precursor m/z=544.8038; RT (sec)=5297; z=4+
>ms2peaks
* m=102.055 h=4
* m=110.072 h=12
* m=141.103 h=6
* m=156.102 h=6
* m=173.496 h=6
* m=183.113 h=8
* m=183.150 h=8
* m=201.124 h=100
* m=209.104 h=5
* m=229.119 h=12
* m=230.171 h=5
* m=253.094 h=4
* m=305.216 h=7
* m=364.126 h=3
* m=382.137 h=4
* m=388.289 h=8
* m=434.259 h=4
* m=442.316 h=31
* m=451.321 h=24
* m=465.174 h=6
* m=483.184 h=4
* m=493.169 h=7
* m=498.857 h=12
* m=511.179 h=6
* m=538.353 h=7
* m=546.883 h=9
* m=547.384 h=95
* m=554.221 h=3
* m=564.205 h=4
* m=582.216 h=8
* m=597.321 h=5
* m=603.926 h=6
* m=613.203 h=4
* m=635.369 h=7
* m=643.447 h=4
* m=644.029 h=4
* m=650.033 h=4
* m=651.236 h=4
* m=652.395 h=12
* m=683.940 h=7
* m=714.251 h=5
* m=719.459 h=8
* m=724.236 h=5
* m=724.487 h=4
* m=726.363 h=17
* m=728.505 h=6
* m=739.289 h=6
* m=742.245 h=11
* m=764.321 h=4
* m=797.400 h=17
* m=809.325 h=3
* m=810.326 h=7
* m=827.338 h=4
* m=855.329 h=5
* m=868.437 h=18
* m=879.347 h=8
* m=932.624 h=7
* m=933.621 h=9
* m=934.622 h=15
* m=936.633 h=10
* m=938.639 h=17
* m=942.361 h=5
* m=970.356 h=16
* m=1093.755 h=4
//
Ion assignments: 451.321 is y1 +K(tmtpro) | 442.316 is y2++ +K(tmtpro) | 498.857 is y3++ +I | 1093.755 is y4 +P | 547.384 is y4++ | 603.926 is y5++ +I | 683.940 is y6++ +C(cam) | 719.459 is y7++ +A | 650.033 is y11+++ | 229.119 is b2 +DL | 739.289 is b6 | 810.326 is b7 +A | 970.356 is b8 +C(cam) | 201.124 is a2 | 942.361 is a8 | 209.104 is int. HA | 253.094 is int. DH | 364.126 is int. EDH-H2O | 382.137 is int. EDH | 511.179 is int. EEDH | 643.447 is int. PIK(tmtpro) | 102.055 is imm E | 110.072 is imm H | 305.216 is tag ion
Candidates:
#1 DLEEDHAC(cam)IPIK(tmtpro)K(tmtpro) | 99%
Mods: carbamidomethylation on C8, a TMTpro tag on K12 and a TMTpro tag on K13
Molecular formula: C83[13C]14H160N20[15N]4O29S
Error: +0.3 ppm
Share of listed intensity explained: 56%
Backbone bonds with an ion: 8 of 12
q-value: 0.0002
Protein: Elongation factor 2 (Eef2, P58252)
Precursor neutral mass: 2175.186 Da

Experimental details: Biological source: Mus musculus. Protein digestion was performed with trypsin. Measured on Orbitrap Fusion (HCD).